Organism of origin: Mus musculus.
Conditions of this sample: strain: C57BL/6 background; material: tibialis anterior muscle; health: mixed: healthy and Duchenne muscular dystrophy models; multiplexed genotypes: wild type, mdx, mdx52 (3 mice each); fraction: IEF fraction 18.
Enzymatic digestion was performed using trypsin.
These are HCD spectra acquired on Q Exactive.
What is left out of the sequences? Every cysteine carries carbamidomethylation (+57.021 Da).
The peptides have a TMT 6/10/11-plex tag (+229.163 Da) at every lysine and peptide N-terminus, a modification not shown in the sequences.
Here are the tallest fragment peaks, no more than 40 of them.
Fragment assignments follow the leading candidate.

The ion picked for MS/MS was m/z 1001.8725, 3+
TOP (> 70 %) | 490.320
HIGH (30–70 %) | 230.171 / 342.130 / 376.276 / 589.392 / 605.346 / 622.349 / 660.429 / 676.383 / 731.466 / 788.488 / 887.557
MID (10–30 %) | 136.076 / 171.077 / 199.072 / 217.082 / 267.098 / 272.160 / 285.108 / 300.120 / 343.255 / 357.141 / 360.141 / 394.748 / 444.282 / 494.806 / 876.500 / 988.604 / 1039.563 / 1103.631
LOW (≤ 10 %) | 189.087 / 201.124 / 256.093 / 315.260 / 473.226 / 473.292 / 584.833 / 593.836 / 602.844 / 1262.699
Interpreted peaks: y1 +K (376.276), y3 +DN (605.346), y4 +A (676.383), y6 +SI (876.500), y7 +Y (1039.563), b1 +I (343.255), b2 +F (490.320), b3 +V (589.392), b4 +A (660.429), b5 +A (731.466), b6 +G (788.488), b7 +V (887.557), b8 +T (988.604), b9 +D (1103.631), y2-17 (473.292), a1 (315.260), int(TS-18) (171.077), int(TS) (189.087), int(TD-18) (199.072), int(VT) (201.124), int(TD) (217.082), int(TGL) (272.160), imm(Y) (136.076), whole tag (230.171)
Assignment: IFVAAGVTDTGLTSSSEVYSIADNK (confidence 0.99)
Modifications: only the fixed ones
Formula: C127[13C]8H217N29[15N]2O45
Matched intensity: 74%
Backbone bonds with an ion: 14 of 24
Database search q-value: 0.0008
Taxon: Mus musculus
Residues the ladder does not order: T10-V18, S20-I21, D23-N24